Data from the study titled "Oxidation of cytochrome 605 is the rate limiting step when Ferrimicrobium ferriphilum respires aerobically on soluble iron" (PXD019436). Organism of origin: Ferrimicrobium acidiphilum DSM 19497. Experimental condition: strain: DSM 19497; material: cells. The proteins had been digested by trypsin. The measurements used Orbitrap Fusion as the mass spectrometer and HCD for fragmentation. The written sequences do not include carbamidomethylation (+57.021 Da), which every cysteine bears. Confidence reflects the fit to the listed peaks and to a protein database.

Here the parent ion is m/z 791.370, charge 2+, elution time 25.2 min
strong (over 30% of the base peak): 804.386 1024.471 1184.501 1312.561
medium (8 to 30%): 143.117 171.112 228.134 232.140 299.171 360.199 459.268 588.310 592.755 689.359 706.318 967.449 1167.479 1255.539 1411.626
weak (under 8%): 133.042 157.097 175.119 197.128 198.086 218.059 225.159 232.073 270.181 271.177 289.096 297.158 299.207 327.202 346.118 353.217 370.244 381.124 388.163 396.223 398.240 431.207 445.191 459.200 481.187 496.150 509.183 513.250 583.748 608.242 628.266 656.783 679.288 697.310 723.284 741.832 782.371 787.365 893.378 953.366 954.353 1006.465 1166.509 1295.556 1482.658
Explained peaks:
| m/z | ion |
|---|---|
| 133.042 | immonium C(cam) |
| 143.117 | a2 |
| 157.097 | int. VG |
| 171.112 | b2 |
| 175.119 | y1 |
| 218.059 | int. CG |
| 228.134 | int. VQ |
| 232.073 | int. AC |
| 232.140 | y2 |
| 270.181 | b3 |
| 289.096 | int. GAC |
| 299.171 | int. AVGA |
| 299.207 | a4 |
| 327.202 | b4 |
| 346.118 | int. GACG |
| 360.199 | y3 |
| 370.244 | a5 |
| 381.124 | int. CGY |
| 388.163 | int. VGAC |
| 398.240 | b5 |
| 445.191 | int. DTEV |
| 459.268 | y4 |
| 496.150 | int. CGYD |
| 583.748 | y10-H2O^2 |
| 588.310 | y5 |
| 592.755 | y10^2 |
| 656.783 | y12^2 |
| 689.359 | y6 |
| 697.310 | y13-H2O^2 |
| 706.318 | y13^2 |
| 741.832 | y14^2 |
| 782.371 | precursor-H2O^2 |
| 787.365 | y7-NH3 |
| 804.386 | y7 |
| 893.378 | b9 |
| 967.449 | y8 |
| 1006.465 | y9-H2O |
| 1024.471 | y9 |
| 1167.479 | y10-NH3 |
| 1184.501 | y10 |
| 1255.539 | y11 |
| 1312.561 | y12 |
| 1411.626 | y13 |
| 1482.658 | y14 |
Leading candidate: VAVGACGYDTEVQGR
Chance of being right: 99%
Modifications: only the fixed ones
Intensity explained: 93%
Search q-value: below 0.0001
From protein: dTDP-glucose 4,6-dehydratase (rfbB, A0A0D8FUD2)
Residues: 270-284
Protein's organism: Ferrimicrobium acidiphilum
Observed mass: 1580.725 Da
Order not shown by the fragments: none